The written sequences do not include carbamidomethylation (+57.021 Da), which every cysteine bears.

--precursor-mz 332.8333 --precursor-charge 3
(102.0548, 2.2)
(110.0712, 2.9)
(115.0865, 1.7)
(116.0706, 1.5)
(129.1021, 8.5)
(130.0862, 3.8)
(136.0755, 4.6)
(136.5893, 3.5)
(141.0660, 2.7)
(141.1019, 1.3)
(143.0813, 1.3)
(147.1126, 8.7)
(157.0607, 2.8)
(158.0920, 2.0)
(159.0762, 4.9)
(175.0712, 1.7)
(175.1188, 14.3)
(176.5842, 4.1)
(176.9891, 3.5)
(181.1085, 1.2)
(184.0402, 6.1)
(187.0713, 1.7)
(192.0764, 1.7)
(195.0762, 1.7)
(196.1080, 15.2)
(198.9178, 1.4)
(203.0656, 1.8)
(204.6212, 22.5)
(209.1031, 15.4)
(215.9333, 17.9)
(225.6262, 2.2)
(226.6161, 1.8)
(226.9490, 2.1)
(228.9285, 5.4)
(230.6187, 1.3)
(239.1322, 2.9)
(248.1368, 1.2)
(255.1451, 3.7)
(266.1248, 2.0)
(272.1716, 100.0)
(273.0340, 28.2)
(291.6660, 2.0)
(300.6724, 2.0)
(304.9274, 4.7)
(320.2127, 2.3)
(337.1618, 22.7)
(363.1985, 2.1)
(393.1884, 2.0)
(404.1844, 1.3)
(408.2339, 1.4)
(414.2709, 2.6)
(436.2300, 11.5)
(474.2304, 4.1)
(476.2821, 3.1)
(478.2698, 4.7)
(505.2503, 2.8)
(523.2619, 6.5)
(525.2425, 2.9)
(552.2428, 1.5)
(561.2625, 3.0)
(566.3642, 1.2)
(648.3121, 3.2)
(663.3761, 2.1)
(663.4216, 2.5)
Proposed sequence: AHQVSSDPR
Posterior probability: 99%
Formula: C40H65N15O15
Theoretical neutral mass: 995.4785 Da
Precursor error: -0.4 ppm
Matched intensity: 50%
Cleavages seen: 6 of 8
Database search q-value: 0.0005
Order taken from the database: A1-H2, S6-D7
Assignments: 175.1188: y1; 272.1716: y2; 136.5893: y2(2+); 474.2304: y4; 561.2625: y5; 209.1031: b2; 337.1618: b3; 436.2300: b4; 523.2619: b5; 158.0920: y1-17; 255.1451: y2-17; 505.2503: b5-18; 181.1085: a2; 408.2339: a4; 157.0607: internal SS-18; 175.0712: internal SS; 203.0656: internal SD; 266.1248: internal HQ; 110.0712: Imm-H

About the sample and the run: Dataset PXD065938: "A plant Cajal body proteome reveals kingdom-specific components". Sampled organism(s): Nicotiana benthamiana. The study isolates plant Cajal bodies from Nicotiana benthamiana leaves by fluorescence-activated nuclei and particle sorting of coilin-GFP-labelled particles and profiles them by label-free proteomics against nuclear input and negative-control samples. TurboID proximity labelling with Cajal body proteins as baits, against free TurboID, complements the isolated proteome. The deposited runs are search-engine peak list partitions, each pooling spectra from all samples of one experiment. The proteins underwent trypsin digestion. Charge deconvolution was applied to those fragments whose charge was readable.